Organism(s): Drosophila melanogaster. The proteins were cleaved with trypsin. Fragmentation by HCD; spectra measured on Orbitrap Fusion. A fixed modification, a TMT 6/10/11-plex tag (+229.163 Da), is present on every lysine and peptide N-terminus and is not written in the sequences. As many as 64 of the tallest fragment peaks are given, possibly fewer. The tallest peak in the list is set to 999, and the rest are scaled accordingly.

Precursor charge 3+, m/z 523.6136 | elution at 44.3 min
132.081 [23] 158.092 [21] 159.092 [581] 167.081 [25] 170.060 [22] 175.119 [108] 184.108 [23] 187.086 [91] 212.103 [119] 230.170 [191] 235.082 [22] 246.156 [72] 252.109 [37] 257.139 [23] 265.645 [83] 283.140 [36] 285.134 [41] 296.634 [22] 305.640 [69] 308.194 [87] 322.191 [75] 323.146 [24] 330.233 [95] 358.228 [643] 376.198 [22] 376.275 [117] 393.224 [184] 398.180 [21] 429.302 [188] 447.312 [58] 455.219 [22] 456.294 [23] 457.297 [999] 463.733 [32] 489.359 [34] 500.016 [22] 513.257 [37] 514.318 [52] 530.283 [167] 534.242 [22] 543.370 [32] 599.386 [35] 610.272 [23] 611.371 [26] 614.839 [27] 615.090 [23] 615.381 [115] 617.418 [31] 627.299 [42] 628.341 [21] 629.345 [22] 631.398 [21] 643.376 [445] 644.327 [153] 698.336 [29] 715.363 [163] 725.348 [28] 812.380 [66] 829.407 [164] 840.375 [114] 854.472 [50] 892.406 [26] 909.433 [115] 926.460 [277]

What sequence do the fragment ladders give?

Precursor at m/z 523.6136 and 3+, hence neutral mass 1567.819 Da.

The y series is read from the C-terminus and starts from water plus a proton (19.018):
y1 175.119: +156.101 = R
y2 246.156: +71.037 = A
y3 393.224: +147.068 = F
y4 530.283: +137.059 = H
y5 644.327: +114.044 = N
y6 715.363: +71.036 = A
y7 829.407: +114.044 = N
y8 926.460: +97.053 = P
Difference between MH+ and the last y ion: 642.37 = an open gap

Reading the b ions from the N-terminus, with a proton (1.007) as the start:
b1 358.228: +357.221 = Q with the terminal +229.16
b2 457.297: +99.069 = V
b3 643.376: +186.079 = W
b5 854.472: +211.096 = perhaps N + P (order unknown)

Peptide match QVWPNANHFAR; calc. mass 1567.821 Da.

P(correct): 0.99
Annotated peaks: 158.092 y1-NH3, 159.092 immonium W, 175.119 y1, 184.108 internal PN-CO, 212.103 internal PN, 230.170 whole tag, 246.156 y2, 252.109 internal NH, 257.139 internal HF-CO, 265.645 y4^2, 283.140 internal PNA, 285.134 internal HF, 323.146 internal ANH, 330.233 a1, 358.228 b1, 376.198 y3-NH3, 393.224 y3, 398.180 internal WPN, 429.302 a2, 455.219 y8-NH3^2, 457.297 b2, 463.733 y8^2, 513.257 y4-NH3, 530.283 y4, 534.242 internal PNANH, 615.381 a3, 627.299 y5-NH3, 643.376 b3, 644.327 y5, 698.336 y6-NH3, 715.363 y6, 812.380 y7-NH3, 829.407 y7, 854.472 b5, 909.433 y8-NH3, 926.460 y8